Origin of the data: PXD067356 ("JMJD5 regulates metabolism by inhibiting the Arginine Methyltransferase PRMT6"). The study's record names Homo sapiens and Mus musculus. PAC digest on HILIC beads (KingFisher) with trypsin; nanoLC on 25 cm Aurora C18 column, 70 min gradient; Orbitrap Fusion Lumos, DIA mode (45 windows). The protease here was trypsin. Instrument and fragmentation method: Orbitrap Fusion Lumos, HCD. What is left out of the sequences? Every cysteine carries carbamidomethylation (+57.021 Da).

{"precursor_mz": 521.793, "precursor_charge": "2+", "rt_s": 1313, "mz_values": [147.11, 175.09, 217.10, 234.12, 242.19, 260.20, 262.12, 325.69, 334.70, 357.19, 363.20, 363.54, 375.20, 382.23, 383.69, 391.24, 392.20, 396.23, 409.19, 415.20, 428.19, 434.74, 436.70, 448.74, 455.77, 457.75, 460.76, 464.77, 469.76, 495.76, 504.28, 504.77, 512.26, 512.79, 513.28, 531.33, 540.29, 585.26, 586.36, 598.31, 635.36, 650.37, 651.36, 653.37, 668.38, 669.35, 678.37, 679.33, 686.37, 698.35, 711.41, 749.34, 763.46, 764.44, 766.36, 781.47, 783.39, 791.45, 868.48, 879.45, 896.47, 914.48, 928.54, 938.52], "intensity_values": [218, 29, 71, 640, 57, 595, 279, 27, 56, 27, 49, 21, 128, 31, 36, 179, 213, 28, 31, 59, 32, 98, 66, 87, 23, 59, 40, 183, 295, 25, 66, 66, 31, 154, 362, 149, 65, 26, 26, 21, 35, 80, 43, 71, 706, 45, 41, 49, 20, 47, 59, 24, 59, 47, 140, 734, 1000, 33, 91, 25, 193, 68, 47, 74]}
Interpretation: NFLHRDIK
Conf.: 70%
Close rivals: NFIHRDIK 25%
Precursor neutral mass: 1041.571 Da
Fragment annotation under the best match:
mz,ion
147.11,y1
234.12,a2
242.19,y2-H2O
260.20,y2
262.12,b2
325.69,y5-H2O++
334.70,y5++
357.19,b3-H2O
375.20,b3
382.23,y6-H2O++
383.69,b6-NH3++
391.24,y6++
392.20,b6++
409.19,internal HRD
448.74,b7++
455.77,y7-H2O++
464.77,y7++
512.26,b4
512.79,precursor-H2O++
513.28,precursor-NH3++
531.33,y4
650.37,y5-H2O
651.36,y5-NH3
668.38,y5
763.46,y6-H2O
764.44,y6-NH3
766.36,b6-NH3
781.47,y6
783.39,b6
868.48,a7
879.45,b7-NH3
896.47,b7
928.54,y7